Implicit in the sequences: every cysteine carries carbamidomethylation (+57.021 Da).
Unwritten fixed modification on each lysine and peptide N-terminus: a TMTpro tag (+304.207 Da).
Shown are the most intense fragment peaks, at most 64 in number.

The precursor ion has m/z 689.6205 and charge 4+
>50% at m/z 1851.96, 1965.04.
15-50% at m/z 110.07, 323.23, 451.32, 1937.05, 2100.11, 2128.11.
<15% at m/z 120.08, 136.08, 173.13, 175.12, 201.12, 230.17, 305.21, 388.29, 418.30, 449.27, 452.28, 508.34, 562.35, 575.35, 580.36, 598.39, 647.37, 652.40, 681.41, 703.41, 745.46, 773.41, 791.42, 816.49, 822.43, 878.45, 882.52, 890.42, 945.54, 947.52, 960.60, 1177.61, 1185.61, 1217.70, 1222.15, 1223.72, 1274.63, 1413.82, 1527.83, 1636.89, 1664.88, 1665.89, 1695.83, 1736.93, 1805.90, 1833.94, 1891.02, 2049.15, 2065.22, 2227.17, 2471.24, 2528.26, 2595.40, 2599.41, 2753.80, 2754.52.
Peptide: GSPTGSSPNNASELSLASLTEK 90%
Calculated monoisotopic mass: 2754.4533 Da | Precursor error: -0.1 ppm | Cleavages seen: 8 of 21 | Protein match: Sperm antigen with calponin homology and coiled-coil domains 1 (Specc1, A0A0G2K5D7) | Protein positions: 354-375 | Precursor neutral mass: 2754.453 Da | Order not shown by the fragments: G1-S2, P3-T4, G5-S6, P8-A11, S12-L19
Assignments:
whole tag 305.21
b2 449.27
y1 451.32
y2-H2O 562.35
y2 580.36
b4 647.37
y3 681.41
b6-H2O 773.41
b6 791.42
b7 878.45
b11 1274.63
y16 1965.04

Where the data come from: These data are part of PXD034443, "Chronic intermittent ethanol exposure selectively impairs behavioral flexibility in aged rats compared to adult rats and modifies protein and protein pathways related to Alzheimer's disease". The sample derives from Rattus norvegicus. The sample: material: hippocampus; time: young adult (8 weeks old at start); tmt mix: ethanol gavage and water gavage rats; fraction: 1. Digestion protease: trypsin. Mass spectrometer used: Q Exactive HF.